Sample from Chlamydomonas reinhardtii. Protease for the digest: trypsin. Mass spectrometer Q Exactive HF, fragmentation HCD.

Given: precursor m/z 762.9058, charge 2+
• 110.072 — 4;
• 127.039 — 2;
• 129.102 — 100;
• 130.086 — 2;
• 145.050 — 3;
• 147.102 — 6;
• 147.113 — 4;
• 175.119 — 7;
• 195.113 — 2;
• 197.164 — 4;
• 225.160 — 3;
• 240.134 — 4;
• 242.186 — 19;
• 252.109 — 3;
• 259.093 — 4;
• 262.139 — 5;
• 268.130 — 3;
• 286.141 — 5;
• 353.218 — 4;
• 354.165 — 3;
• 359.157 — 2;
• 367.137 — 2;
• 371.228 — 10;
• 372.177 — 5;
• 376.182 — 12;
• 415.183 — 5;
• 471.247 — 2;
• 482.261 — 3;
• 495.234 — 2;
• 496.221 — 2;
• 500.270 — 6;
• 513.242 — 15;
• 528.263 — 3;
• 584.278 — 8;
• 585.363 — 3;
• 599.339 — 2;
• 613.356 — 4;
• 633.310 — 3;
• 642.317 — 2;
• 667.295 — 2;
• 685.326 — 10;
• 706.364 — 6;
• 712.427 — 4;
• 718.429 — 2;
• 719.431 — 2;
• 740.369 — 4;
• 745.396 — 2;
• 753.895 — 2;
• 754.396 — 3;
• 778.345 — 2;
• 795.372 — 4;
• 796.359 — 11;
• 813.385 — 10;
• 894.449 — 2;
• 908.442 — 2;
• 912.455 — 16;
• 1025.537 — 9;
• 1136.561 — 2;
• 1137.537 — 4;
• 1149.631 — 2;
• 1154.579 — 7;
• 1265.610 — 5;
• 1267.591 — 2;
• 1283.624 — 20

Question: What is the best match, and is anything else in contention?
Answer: LKEELVQTAHNDK
Assignment confidence: near certain, 99%

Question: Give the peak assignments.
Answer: 110.072: imm H; 129.102: y1-H2O; 130.086: y1-NH3; 147.113: y1; 225.160: b2-NH3; 242.186: b2; 252.109: internal-HN; 259.093: internal-EE; 262.139: y2; 353.218: b3-H2O; 354.165: internal-EEL-H2O; 359.157: y3-NH3; 367.137: internal-HND; 371.228: b3; 372.177: internal-EEL; 376.182: y3; 471.247: internal-EELV; 482.261: b4-H2O; 495.234: y4-H2O; 500.270: b4; 513.242: y4; 584.278: y5; 585.363: a5; 613.356: b5; 633.310: y11-H2O 2+; 642.317: y11 2+; 685.326: y6; 706.364: y12 2+; 712.427: b6; 753.895: precursor-H2O 2+; 754.396: precursor-NH3 2+; 795.372: y7-H2O; 796.359: y7-NH3; 813.385: y7; 894.449: y8-H2O; 912.455: y8; 1025.537: y9; 1136.561: y10-H2O; 1149.631: b10; 1154.579: y10; 1265.610: y11-H2O; 1283.624: y11